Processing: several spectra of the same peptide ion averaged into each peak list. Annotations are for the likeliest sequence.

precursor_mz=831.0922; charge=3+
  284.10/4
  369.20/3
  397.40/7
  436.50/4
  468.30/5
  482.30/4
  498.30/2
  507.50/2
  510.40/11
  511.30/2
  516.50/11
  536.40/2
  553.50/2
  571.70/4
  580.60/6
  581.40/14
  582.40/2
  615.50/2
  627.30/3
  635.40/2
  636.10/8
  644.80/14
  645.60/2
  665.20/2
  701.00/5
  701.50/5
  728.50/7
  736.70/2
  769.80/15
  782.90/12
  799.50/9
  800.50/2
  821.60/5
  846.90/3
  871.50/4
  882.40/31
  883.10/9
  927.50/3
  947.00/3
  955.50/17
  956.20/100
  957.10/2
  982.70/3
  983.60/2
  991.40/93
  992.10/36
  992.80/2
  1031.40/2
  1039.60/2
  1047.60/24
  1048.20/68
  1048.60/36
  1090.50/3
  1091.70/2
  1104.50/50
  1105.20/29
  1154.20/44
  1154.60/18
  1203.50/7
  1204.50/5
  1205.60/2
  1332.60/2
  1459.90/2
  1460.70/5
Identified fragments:
y3	397.40
y9++	516.50
y16++	882.40
y17++	956.20
y20++	1154.20
b4	468.30
b5	581.40
b6	728.50
b13	1460.70
b19++	1048.20
y4-H2O	482.30
b5 iso1	582.40
Putative IDs:
#1 IAPWIM(ox)TPNILPPVSVFVCCM(ox)K (strong)
Mods: oxidation on M6 and oxidation on M21
Chemical formula: C115H183N25O28S4
Protein's organism: Rattus norvegicus

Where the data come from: Material from Rattus norvegicus was analysed. Spectra were acquired by CID fragmentation. The fragment scans are low resolution (about ±0.5 m/z).